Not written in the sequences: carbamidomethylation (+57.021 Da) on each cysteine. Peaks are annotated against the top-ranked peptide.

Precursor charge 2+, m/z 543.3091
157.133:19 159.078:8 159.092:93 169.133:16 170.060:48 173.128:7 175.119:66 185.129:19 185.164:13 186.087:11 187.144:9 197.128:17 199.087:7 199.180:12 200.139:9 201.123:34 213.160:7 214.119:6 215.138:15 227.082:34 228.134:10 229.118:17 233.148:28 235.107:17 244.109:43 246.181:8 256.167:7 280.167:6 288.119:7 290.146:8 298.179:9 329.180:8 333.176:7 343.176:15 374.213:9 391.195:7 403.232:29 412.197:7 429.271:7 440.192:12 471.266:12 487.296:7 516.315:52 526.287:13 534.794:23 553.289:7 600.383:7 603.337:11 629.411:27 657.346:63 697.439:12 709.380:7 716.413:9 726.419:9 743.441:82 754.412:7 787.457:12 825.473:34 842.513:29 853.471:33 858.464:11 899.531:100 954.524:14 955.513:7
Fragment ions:
175.119: y1 +R
290.146: y2 +D
403.232: y3 +I
516.315: y4 +I
743.441: y6 +NL
842.513: y7 +V
899.531: y8 +G
244.109: b2 +WG
343.176: b3 +V
726.419: y6-NH3
440.192: b4-NH3
534.794: precursor-NH3^2
200.139: internal-NL-CO
201.123: internal-ID-CO
214.119: internal-VN
228.134: internal-NL
229.118: internal-ID
159.092: W immonium
Potential peptides:
* WGVNLIIDR (0.99)
Modified residues: none | Molecular formula: C50H80N14O13 | Calculated monoisotopic mass: 1084.6029 Da | Error: +0.7 ppm | Explained intensity: 49% | Cleavages seen: 7 of 8 | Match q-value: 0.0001 | Neutral mass: 1084.604 Da

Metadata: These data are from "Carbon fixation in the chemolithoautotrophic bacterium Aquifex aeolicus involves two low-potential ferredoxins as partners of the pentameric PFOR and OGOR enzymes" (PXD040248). Sample origin: Aquifex aeolicus. The sample was digested using trypsin. For these measurements the instrument was Q Exactive and fragmentation was done by HCD.